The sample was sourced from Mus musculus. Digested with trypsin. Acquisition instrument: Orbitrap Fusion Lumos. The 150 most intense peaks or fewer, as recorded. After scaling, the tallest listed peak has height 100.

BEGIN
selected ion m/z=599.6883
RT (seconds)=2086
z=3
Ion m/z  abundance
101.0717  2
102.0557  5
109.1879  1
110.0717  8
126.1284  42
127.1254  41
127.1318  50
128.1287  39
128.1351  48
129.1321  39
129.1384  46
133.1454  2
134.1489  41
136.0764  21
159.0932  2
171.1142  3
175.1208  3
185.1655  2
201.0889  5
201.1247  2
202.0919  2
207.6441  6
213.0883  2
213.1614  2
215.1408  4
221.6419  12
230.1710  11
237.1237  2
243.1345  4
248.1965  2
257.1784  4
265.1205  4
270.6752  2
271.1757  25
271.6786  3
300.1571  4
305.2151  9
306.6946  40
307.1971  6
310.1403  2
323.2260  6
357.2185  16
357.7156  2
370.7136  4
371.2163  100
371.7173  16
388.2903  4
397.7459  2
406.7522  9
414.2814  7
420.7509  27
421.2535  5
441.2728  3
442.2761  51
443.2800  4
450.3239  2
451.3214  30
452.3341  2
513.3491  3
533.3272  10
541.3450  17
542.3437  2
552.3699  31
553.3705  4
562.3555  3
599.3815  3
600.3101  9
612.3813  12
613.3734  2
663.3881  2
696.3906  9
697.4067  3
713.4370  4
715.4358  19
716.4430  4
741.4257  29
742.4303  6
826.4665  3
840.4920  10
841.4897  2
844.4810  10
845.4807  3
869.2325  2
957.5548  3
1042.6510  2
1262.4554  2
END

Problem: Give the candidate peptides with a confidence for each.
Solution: [+304.2071]-HVAEVLEYTK[+304.2071]
Conf.: 99%
Alternative assignments: nothing close

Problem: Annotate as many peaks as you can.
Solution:
y1 +K[+304.2071]: 451.3214
y2 +T: 552.3699
y3 +Y: 715.4358
y4 +E: 844.4810
y5 +L: 957.5548
b1 +[+304.2071]-H: 442.2761
b1++: 221.6419
b2 +V: 541.3450
b2++: 271.1757
b3 +A: 612.3813
b3++: 306.6946
b4 +E: 741.4257
b4++: 371.2163
b5 +V: 840.4920
b5++: 420.7509
y4-H2O: 826.4665
a1: 414.2814
a2: 513.3491
internal-VA: 171.1142
internal-VL-CO: 185.1655
internal-AE: 201.0889
internal-VL: 213.1614
internal-LE-CO: 215.1408
internal-YT-CO: 237.1237
internal-LE: 243.1345
internal-YT: 265.1205
internal-VAE: 300.1571
Imm-E: 102.0557
Imm-H: 110.0717
Imm-Y: 136.0764
tag ion: 305.2151
tag reporter: 126.1284
tag reporter: 127.1254
tag reporter: 127.1318
tag reporter: 128.1287
tag reporter: 128.1351
tag reporter: 129.1321
tag reporter: 129.1384
tag reporter: 133.1454
tag reporter: 134.1489
internal-AE isotope: 202.0919
b2++ isotope: 271.6786
b3++ isotope: 307.1971
b4++ isotope: 371.7173
b5++ isotope: 421.2535
b1 isotope: 443.2800
b2 isotope: 542.3437
y2 isotope: 553.3705
y3 isotope: 716.4430
b4 isotope: 742.4303
b5 isotope: 841.4897
y4 isotope: 845.4807

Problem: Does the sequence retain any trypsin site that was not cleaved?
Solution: No, none.

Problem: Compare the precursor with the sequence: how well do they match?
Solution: By calculation the m/z is 599.6849, which means an error of +5.6 ppm.

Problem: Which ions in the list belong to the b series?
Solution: b1, b2, b3, b4 and b5.

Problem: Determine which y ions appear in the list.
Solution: y1, y2, y3, y4 and y5.